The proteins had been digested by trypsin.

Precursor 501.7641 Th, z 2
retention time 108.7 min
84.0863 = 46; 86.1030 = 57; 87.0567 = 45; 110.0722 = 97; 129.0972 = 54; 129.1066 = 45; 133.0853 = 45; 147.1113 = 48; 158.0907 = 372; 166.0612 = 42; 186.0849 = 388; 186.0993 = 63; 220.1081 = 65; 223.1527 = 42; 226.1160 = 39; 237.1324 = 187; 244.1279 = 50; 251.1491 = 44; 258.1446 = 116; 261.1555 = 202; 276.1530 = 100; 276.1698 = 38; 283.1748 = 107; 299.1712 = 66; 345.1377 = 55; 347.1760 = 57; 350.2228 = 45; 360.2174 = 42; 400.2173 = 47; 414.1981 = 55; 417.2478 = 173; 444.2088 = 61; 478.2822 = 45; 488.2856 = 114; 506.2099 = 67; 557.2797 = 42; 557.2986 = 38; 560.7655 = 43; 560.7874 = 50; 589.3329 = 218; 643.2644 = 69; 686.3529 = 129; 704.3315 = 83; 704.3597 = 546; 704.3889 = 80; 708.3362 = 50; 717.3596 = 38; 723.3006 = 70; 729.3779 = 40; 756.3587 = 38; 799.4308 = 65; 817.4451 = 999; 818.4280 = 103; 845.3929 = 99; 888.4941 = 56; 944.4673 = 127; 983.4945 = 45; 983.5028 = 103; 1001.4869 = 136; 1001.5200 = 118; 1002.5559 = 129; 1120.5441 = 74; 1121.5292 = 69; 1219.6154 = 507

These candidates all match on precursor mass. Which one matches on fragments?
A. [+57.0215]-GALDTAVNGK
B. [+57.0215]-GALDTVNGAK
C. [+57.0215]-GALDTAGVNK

Answer: C

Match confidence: 85%
Peak identities: 817.45: y8, 704.36: y7, 186.08: b2, 158.09: a2, 589.33: y6, 261.16: y2, 417.25: y4, 686.35: y7-H2O, 488.29: y5, 299.17: b3, 799.43: y8-H2O, 888.49: y9, 414.20: b4, 244.13: y2-NH3, 147.11: y1, 400.22: y4-NH3, 87.06: a1, 360.22: y3